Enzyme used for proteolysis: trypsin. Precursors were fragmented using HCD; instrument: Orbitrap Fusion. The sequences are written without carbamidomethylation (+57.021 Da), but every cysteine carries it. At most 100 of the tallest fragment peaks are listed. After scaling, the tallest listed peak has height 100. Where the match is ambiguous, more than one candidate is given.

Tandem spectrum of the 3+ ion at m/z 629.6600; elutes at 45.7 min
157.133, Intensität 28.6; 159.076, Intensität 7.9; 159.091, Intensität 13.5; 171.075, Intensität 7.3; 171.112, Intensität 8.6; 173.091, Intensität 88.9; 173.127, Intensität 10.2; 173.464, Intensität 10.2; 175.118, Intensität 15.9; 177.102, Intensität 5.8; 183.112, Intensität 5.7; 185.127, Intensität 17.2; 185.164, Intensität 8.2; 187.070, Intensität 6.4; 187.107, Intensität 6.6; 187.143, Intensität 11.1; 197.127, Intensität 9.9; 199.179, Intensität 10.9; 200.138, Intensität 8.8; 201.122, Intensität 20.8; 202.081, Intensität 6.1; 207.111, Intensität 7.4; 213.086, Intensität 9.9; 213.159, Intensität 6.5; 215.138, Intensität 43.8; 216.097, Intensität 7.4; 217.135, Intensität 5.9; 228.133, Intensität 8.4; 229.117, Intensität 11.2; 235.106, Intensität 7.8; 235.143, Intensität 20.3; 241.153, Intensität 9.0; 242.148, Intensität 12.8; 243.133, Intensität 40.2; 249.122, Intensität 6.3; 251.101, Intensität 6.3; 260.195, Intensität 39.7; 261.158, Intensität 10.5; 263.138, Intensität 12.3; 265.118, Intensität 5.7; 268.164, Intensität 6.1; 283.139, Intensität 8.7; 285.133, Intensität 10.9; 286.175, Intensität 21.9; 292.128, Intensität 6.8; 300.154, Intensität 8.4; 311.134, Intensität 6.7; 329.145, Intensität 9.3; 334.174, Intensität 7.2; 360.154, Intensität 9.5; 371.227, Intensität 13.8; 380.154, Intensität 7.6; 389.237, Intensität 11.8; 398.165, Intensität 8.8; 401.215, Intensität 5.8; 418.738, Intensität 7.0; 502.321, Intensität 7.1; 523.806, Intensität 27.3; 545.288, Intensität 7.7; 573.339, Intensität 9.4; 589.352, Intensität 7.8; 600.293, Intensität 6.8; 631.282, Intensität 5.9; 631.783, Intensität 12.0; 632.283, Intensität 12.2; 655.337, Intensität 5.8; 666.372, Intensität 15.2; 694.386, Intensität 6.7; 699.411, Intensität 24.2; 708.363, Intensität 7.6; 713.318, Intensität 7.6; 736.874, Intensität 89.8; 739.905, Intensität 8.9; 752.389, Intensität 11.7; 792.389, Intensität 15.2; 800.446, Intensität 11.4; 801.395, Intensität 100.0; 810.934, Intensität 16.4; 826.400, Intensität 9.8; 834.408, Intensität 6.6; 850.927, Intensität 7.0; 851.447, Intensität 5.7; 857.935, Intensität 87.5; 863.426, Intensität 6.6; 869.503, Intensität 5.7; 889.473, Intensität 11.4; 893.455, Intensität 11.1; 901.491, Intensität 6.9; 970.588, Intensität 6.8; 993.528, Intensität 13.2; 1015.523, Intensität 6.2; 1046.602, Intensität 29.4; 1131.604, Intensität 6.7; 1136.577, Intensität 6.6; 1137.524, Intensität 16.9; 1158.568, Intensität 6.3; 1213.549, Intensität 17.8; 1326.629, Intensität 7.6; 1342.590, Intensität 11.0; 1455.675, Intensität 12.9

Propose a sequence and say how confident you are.
TALEGTRPGDNWSIELK
Reliability: 0.99

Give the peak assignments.
159.09  imm. W
173.09  b2
260.20  y2
268.16  b3-H2O
286.18  b3
300.15  internal LEG
371.23  y3-H2O
389.24  y3
502.32  y4
589.35  y5
708.36  y12^2+
736.87  y13^2+
792.39  y14-H2O^2+
801.40  y14^2+
857.94  y15^2+
889.47  y7
893.46  y16^2+
1158.57  y10

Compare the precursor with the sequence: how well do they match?
The theoretical m/z is 629.6584, which gives an error of +2.5 ppm.